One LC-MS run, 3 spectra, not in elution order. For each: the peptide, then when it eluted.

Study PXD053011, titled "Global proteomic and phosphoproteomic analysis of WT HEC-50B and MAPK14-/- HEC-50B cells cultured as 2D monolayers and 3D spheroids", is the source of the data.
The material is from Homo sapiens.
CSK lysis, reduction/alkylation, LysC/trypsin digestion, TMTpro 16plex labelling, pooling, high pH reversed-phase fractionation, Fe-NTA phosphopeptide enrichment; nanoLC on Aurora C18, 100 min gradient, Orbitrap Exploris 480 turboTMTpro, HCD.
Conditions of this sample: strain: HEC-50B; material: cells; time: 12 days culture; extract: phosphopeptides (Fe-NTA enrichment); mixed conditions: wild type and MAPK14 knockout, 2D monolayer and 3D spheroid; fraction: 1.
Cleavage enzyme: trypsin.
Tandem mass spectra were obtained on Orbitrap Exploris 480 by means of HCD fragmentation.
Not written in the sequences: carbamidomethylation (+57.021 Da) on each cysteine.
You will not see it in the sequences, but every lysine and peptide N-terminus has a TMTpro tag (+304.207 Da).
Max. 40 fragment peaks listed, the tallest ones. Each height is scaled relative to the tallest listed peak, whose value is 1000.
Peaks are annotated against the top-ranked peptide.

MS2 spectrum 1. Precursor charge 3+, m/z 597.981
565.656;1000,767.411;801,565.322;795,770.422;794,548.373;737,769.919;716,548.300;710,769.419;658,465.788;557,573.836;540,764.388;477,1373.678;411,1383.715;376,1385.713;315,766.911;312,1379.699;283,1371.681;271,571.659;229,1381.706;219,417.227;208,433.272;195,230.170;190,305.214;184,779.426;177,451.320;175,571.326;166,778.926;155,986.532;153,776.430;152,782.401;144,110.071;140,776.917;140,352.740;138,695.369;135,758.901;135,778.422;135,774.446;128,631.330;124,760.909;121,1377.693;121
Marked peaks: 451.32 is y1 +K; 548.37 is y2 +P; 352.74 is y3^2 +R; 465.79 is y5^2 +PE; 433.27 is b1 +Q; 548.30 is b2 +D; 695.37 is b3 +F; 573.84 is y7-H3PO4^2; 764.39 is b4-H3PO4; 565.32 is p-H3PO4^3; 305.21 is whole tag; 565.66 is p-H3PO4^3 M+1
Call: QDFS(ph)PERPK
Confidence in the match: secure
Eluted at 39.5 min

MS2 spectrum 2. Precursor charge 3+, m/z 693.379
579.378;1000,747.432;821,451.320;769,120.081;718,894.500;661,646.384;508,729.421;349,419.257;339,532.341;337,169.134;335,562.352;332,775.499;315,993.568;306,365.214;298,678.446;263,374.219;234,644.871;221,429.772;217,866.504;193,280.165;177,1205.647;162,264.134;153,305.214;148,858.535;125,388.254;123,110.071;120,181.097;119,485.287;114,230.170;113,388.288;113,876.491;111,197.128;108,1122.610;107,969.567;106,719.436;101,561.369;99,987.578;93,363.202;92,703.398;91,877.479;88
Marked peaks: 451.32 is y1 +K; 579.38 is y2 +Q; 678.45 is y3 +V; 775.50 is y4 +P; 388.25 is y4^2; 419.26 is b1 +N; 532.34 is b2 +I; 646.38 is b3 +N; 747.43 is b4 +T; 894.50 is b5 +F; 993.57 is b6 +V; 1122.61 is b7 +E; 561.37 is y2-H2O; 562.35 is y2-NH3; 858.54 is y5-H3PO4; 429.77 is y5-H3PO4^2; 987.58 is y6-H3PO4; 729.42 is b4-H2O; 876.49 is b5-H2O; 877.48 is b5-NH3; 1205.65 is b8-H3PO4; 719.44 is a4; 866.50 is a5; 169.13 is int. PV-CO; 197.13 is int. PV; 120.08 is Imm-F; 305.21 is whole tag
Call: NINTFVET(ph)PVQK
Confidence in the match: secure
Eluted at 57.8 min

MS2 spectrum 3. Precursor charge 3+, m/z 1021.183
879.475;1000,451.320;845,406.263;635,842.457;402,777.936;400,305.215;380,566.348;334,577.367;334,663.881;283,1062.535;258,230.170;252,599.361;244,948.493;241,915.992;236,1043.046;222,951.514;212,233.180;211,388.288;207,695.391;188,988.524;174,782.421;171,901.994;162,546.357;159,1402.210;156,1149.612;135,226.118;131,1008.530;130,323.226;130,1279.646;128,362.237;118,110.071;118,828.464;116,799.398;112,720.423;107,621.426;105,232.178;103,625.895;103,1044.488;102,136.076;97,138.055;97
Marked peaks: 451.32 is y1 +K; 566.35 is y2 +D; 695.39 is y3 +E; 782.42 is y4 +S; 879.48 is y5 +P; 406.26 is b1 +T; 599.36 is b5^2; 663.88 is b6^2 +E; 720.42 is b7^2 +I; 777.94 is b8^2 +D; 842.46 is b9^2 +E; 915.99 is b10^2 +F; 951.51 is b11^2 +A; 1008.53 is b12^2 +N; 948.49 is y6-H3PO4; 1062.54 is y7-H3PO4; 1279.65 is y17-H3PO4^2; 1043.05 is b13-H3PO4^2; 988.52 is p-H3PO4^3; 305.22 is whole tag
Call: TPFKDEIDEFANS(ph)PSEDK
Confidence in the match: secure
Eluted at 67.2 min